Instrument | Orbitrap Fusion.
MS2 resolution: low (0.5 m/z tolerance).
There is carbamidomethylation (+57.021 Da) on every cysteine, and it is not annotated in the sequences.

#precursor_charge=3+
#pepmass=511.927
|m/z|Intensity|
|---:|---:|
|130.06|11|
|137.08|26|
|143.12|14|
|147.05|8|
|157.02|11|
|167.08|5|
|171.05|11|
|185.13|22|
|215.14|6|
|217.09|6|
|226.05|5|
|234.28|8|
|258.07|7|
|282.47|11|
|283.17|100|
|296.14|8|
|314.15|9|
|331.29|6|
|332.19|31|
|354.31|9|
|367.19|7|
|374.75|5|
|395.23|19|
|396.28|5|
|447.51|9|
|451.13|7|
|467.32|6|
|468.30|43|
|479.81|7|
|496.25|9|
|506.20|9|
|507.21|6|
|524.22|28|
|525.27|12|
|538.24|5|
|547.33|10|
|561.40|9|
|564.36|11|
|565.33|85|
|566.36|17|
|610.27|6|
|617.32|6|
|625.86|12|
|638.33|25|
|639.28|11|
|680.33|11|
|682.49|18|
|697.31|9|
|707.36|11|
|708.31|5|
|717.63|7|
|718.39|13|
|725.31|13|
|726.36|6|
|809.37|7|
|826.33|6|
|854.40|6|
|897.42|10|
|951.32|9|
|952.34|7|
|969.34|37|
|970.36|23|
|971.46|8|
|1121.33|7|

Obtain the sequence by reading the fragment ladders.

The 3+ precursor ion, m/z 511.927, has neutral mass 1532.759 Da.

y ions in order from the C-terminus, measured from water plus a proton (19.018):
y? 185.13: +166.11 = a gap that this step does not resolve
y? 332.19: +147.06 = F
y? 468.30: +136.11 = a gap that this step does not resolve
y? 565.33: +97.03 = P
y? 680.33: +115.00 = D
y? 809.37: +129.04 = E
Delta (MH+ - last y): 724.40 = a gap that this step does not resolve

b ions in order from the N-terminus, measured from a proton (1.007):
b? 296.14: +295.13 = a gap that this step does not resolve
b? 395.23: +99.09 = V
b? 524.22: +128.99 = E
b? 638.33: +114.11 = N
b? 725.31: +86.98 = S
b? 854.40: +129.09 = E
b? 969.34: +114.94 = D

Reading, N- to C-terminus: <295.13>VENSEDP<136.11>F<166.11> (unresolved stretches are given as masses).

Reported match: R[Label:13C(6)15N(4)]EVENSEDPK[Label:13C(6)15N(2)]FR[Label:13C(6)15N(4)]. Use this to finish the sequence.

The gap of 295.13 is R[Label:13C(6)15N(4)]E, calculated 295.152.
The gap of 136.11 is K[Label:13C(6)15N(2)], calculated 136.109.
The gap of 166.11 is R[Label:13C(6)15N(4)], calculated 166.109.
Its calculated mass is 1532.758 Da, and the precursor gives 1532.759.

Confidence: 0.99
What each peak is: 185.13 is y(1); 283.17 is y(4)++; 296.14 is b(2); 314.15 is y(2)-H2O; 332.19 is y(2); 354.31 is b(6)-H2O++; 367.19 is a(3); 395.23 is b(3); 468.30 is y(3); 496.25 is a(4); 524.22 is b(4); 525.27 is b(4) M+1; 547.33 is y(4)-H2O; 561.40 is y(9)-H2O++; 565.33 is y(4); 566.36 is y(4) M+1; 610.27 is a(5); 638.33 is b(5); 639.28 is b(5) M+1; 680.33 is y(5); 707.36 is b(6)-H2O; 725.31 is b(6); 726.36 is b(6) M+1; 809.37 is y(6); 854.40 is b(7); 969.34 is b(8); 970.36 is b(8) M+1